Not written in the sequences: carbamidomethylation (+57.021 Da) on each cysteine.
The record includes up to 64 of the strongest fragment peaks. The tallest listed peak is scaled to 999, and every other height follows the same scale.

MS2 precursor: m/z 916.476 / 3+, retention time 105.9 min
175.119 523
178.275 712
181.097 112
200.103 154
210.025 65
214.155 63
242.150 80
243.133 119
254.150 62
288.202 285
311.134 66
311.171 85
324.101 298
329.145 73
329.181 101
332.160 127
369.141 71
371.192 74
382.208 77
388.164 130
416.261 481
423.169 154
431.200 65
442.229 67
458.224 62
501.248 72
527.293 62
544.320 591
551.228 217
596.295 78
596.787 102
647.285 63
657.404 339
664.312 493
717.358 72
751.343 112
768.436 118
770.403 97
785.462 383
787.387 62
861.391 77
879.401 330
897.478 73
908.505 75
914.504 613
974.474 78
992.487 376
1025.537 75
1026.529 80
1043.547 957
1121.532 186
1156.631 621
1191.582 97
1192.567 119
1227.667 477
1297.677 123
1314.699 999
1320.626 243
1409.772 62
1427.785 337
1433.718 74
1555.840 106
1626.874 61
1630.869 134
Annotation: y1 (175.119); y2 (288.202); y3 (416.261); y4 (544.320); y5 (657.404); y6 (785.462); y7 (914.504); y8 (1043.547); y9 (1156.631); y10 (1227.667); y11 (1314.699); y12 (1427.785); y13 (1555.840); y14 (1626.874); b2 (324.101); b3 (423.169); b4 (551.228); b5 (664.312); b6 (751.343); b7 (879.401); b8 (992.487); b9 (1121.532); b10 (1192.567); b11 (1320.626); b12 (1433.718); y4-NH3 (527.293); y6-NH3 (768.436); y7-NH3 (897.478); y8-H2O (1025.537); y8-NH3 (1026.529); y11-NH3 (1297.677); y12-H2O (1409.772); b5-NH3 (647.285); b7-H2O (861.391); b8-H2O (974.474); internal-AQ (200.103); internal-QL-CO (214.155); internal-QL (242.150); internal-IQ[+0.9840] (243.133); internal-QLS-H2O (311.171); internal-Q[+0.9840]AQ (329.145); internal-QLS (329.181); internal-QIQ[+0.9840] (371.192); internal-CVQ (388.164); internal-QIQ[+0.9840]A (442.229); internal-SQIQ[+0.9840] (458.224); internal-CVQL (501.248)
Rank 1: YCVQLSQIQ[+0.9840]AQISALEEQLQQIR [good, 95%]
Mods: deamidation on Q9 | Formula: C118H195N33O40S | Calculated mass: 2746.3960 Da | Protein match: Keratin, type I cytoskeletal 10 (KRT10, P13645) | Protein's organism: Homo sapiens | Neutral mass: 2746.406 Da | Order not fixed by the main ion series: Y1-C2

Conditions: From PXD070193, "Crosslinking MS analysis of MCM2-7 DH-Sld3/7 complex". Sampled organism(s): Saccharomyces cerevisiae. Sample details: run type: fraction series; material: purified MCM2-7 double hexamer-Sld3/Sld7 protein complex; treatment: BS3 crosslinking; dose: 5 mM BS3; extract: tryptic peptides, size exclusion enriched crosslinked peptides; fraction: SEC fraction 8. Digestion protease: trypsin. Spectrometer: Orbitrap Fusion Lumos.